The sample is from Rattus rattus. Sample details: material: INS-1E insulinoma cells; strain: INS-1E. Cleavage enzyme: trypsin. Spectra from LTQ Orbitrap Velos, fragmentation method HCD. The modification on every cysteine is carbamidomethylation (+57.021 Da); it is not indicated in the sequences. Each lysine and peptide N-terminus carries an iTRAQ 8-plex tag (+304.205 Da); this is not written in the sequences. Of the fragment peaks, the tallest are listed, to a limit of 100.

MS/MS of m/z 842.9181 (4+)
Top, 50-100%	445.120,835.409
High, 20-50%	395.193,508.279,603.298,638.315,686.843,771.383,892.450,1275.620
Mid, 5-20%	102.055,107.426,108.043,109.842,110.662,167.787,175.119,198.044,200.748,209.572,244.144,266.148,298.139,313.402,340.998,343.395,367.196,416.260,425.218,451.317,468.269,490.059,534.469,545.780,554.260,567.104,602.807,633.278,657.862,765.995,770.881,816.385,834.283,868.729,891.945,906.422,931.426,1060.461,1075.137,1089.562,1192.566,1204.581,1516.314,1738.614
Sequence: YGGQEHLDAPPAELLLAQTEDYVEYSR, confident, 99%
Mods: only the fixed ones | Elemental formula: C143[13C]7H226N37[15N]O50 | Precursor mass error: -2.4 ppm
Identified fragments: y(1) = 175.119, y(3) = 425.218, y(4) = 554.260, y(6) = 816.385, y(7) = 931.426, y(8) = 1060.461, b(1) = 468.269, b(7) = 1089.562, b(8) = 1204.581, b(8)++ = 602.807, b(9) = 1275.620, b(9)++ = 638.315, b(10)++ = 686.843, b(12)++ = 770.881, b(13)++ = 835.409, b(14)++ = 891.945, y(2)-H2O = 244.144, y(15)-NH3++ = 906.422, int(APP) = 266.148, int(PAE) = 298.139, int(PPAE) = 395.193, int(PPAEL) = 508.279, Imm-E = 102.055, b(12)++ isotope = 771.383, b(14)++ isotope = 892.450